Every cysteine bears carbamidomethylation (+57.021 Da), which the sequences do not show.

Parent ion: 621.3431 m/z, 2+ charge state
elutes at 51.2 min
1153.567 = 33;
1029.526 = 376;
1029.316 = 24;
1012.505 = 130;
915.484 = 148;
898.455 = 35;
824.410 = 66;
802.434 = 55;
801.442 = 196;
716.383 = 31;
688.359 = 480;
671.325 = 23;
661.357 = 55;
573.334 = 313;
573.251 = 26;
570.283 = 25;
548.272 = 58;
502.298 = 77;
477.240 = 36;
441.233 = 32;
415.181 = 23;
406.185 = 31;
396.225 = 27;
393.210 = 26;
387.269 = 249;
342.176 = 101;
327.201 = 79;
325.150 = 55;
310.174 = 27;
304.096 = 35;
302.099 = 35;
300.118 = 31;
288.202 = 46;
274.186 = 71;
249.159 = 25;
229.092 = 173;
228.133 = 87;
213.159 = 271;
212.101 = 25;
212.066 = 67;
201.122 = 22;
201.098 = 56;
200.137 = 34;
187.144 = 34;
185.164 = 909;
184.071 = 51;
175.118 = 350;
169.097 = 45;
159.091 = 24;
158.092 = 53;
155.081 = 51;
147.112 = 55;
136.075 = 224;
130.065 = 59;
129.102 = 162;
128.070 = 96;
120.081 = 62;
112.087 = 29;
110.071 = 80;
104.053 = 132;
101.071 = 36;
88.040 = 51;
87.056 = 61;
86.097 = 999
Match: VINNLDADLVR (confidence 0.99)
PTMs: none
Elemental formula: C53H92N16O18
Monoisotopic mass: 1240.6776 Da
Precursor mass error: -4.8 ppm
Explained intensity: 73%
Bonds covered: 9 of 10
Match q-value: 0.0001
Organism: Nitrospira moscoviensis
Observed mass: 1240.672 Da
Residues the ladder does not order: V1-I2
Ion assignments:
1153.567 = 33 "unassigned";
1029.526 = 376 "y9";
1029.316 = 24 "unassigned";
1012.505 = 130 "y9-NH3";
915.484 = 148 "y8";
898.455 = 35 "y8-NH3";
824.410 = 66 "unassigned";
802.434 = 55 "unassigned";
801.442 = 196 "y7";
716.383 = 31 "unassigned";
688.359 = 480 "y6";
671.325 = 23 "unassigned";
661.357 = 55 "unassigned";
573.334 = 313 "y5";
573.251 = 26 "unassigned";
570.283 = 25 "unassigned";
548.272 = 58 "unassigned";
502.298 = 77 "y4";
477.240 = 36 "unassigned";
441.233 = 32 "unassigned";
415.181 = 23 "internal-LDAD";
406.185 = 31 "unassigned";
396.225 = 27 "unassigned";
393.210 = 26 "unassigned";
387.269 = 249 "y3";
342.176 = 101 "internal-INN";
327.201 = 79 "b3";
325.150 = 55 "unassigned";
310.174 = 27 "b3-NH3";
304.096 = 35 "unassigned";
302.099 = 35 "internal-DAD";
300.118 = 31 "unassigned";
288.202 = 46 "unassigned";
274.186 = 71 "y2";
249.159 = 25 "unassigned";
229.092 = 173 "internal-NN";
228.133 = 87 "internal-IN";
213.159 = 271 "b2";
212.101 = 25 "unassigned";
212.066 = 67 "unassigned";
201.122 = 22 "unassigned";
201.098 = 56 "internal-NN-CO";
200.137 = 34 "internal-IN-CO";
187.144 = 34 "unassigned";
185.164 = 909 "a2";
184.071 = 51 "unassigned";
175.118 = 350 "y1";
169.097 = 45 "unassigned";
159.091 = 24 "unassigned";
158.092 = 53 "y1-NH3";
155.081 = 51 "unassigned";
147.112 = 55 "unassigned";
136.075 = 224 "unassigned";
130.065 = 59 "unassigned";
129.102 = 162 "unassigned";
128.070 = 96 "unassigned";
120.081 = 62 "unassigned";
112.087 = 29 "imm R-NH3";
110.071 = 80 "unassigned";
104.053 = 132 "unassigned";
101.071 = 36 "unassigned";
88.040 = 51 "imm D";
87.056 = 61 "imm N";
86.097 = 999 "imm L/I"
Probably co-isolated: GDMLYLASGTGR, 2+, precursor 620.80. Ions: b3 304.096, y5 477.240, y6 548.272, y7 661.357

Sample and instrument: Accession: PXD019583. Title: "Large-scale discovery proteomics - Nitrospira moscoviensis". Species: Nitrospira moscoviensis. Sample conditions: run type: fraction series; strain: M-1; genome: NZ_CP011801.1; material: cells; medium: NOB mineral salts medium with nitrite; setting: membrane bioreactor, steady state; extract: soluble protein fraction, high pH reversed-phase fractionated; fraction: high pH fraction 4. enzyme=trypsin. Data were collected on Q Exactive.